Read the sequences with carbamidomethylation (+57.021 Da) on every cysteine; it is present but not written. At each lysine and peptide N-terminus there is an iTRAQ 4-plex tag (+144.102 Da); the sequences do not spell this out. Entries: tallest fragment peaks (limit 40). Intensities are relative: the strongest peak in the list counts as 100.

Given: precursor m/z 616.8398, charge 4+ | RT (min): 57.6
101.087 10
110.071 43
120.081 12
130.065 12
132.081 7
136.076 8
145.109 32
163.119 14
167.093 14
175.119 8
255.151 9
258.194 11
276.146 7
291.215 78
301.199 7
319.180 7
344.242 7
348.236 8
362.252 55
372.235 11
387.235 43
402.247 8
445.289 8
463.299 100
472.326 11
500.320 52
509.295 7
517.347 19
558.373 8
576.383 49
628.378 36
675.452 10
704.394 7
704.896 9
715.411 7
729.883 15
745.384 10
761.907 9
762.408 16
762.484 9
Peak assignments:
463.299: y3
291.215: y1
362.252: y2
500.320: b3
576.383: y4
110.071: imm. H
387.235: b2
628.378: b4
145.109: cleaved tag
472.326: a3
258.194: b1
675.452: y5
704.896: y12++ iso1
762.484: y6
761.907: y13++
558.373: y4-H2O
445.289: y3-H2O
344.242: y2-H2O
715.411: b5
704.394: y12++
Best hit: LEIQSQVDSQHVGHSVLTAK (0.99)
Formula: C101[13C]6H178N30[15N]2O34; Calculated mass: 2463.3325 Da; Mass error: -1.0 ppm; Bond coverage: 13 of 19; Organism: Homo sapiens; Measured neutral mass: 2463.330 Da; Residues the ladder does not order: Q6-V7, S9-H14

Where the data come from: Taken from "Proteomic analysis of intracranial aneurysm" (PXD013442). The sample originates from Homo sapiens. The enzyme used for digestion was trypsin. Run on LTQ Orbitrap, fragmented with HCD.